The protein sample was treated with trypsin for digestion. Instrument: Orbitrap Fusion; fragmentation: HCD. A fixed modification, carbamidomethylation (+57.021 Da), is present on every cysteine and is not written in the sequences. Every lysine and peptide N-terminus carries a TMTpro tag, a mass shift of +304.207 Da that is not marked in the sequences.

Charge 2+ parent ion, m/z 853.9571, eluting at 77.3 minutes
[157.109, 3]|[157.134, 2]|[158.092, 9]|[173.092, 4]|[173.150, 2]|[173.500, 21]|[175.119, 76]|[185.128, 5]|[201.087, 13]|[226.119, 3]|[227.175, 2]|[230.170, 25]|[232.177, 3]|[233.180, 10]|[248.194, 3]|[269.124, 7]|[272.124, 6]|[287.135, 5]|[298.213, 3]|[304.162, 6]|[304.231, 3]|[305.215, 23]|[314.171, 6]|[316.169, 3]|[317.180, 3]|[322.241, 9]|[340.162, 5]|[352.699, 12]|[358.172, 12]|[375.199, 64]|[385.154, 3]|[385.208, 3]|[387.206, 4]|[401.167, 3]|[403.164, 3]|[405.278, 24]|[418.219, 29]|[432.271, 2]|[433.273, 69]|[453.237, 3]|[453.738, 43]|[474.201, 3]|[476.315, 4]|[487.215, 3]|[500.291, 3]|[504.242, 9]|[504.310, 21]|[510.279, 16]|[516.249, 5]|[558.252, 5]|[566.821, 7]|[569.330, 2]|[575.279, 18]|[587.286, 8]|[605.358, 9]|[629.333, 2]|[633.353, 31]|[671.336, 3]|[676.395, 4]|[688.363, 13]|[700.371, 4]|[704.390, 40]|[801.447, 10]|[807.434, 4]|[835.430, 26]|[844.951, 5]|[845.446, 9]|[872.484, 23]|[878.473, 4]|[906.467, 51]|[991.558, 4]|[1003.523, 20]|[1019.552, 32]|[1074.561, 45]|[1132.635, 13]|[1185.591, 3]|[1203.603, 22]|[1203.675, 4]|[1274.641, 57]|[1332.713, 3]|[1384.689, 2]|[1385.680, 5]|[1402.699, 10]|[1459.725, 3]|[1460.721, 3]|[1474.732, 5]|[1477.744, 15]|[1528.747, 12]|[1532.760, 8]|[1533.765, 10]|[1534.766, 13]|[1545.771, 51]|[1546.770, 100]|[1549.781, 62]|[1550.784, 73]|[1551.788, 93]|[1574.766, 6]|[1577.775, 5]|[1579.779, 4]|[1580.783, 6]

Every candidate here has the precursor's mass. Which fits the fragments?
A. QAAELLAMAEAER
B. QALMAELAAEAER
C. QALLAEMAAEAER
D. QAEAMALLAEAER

Answer: D (QAEAMALLAEAER). b and y ions matched to peaks: 14 for A, 12 for B, 12 for C and 22 for D.

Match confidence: 99%
Labelled peaks: 157.11 y1-H2O+, 157.13 internal-AL-CO, 158.09 y1-NH3+, 173.09 internal-AE-CO, 175.12 y1+, 185.13 internal-AL, 201.09 internal-AE, 227.18 internal-LL, 272.12 internal-AEA, 287.14 y2-NH3+, 298.21 internal-ALL, 304.16 y2+, 305.22 intact tag, 314.17 internal-LAE, 316.17 internal-MAL, 358.17 y3-NH3+, 375.20 y3+, 385.21 internal-LAEA, 387.21 internal-AMAL, 401.17 internal-AEAE, 403.16 internal-AEAM, 405.28 a1+, 433.27 b1+, 476.32 a2+, 487.22 y4-NH3+, 504.24 y4+, 504.31 b2+, 558.25 y5-NH3+, 575.28 y5+, 605.36 a3+, 633.35 b3+, 671.34 y6-NH3+, 676.40 a4+, 688.36 y6+, 704.39 b4+, 801.45 y7+, 807.43 a5+, 835.43 b5+, 844.95 parent-H2O++, 845.45 parent-NH3++, 872.48 y8+, 878.47 a6+, 906.47 b6+, 991.56 a7+, 1003.52 y9+, 1019.55 b7+, 1074.56 y10+, 1132.64 b8+, 1185.59 y11-H2O+, 1203.60 y11+, 1203.68 b9+, 1274.64 y12+, 1332.71 b10+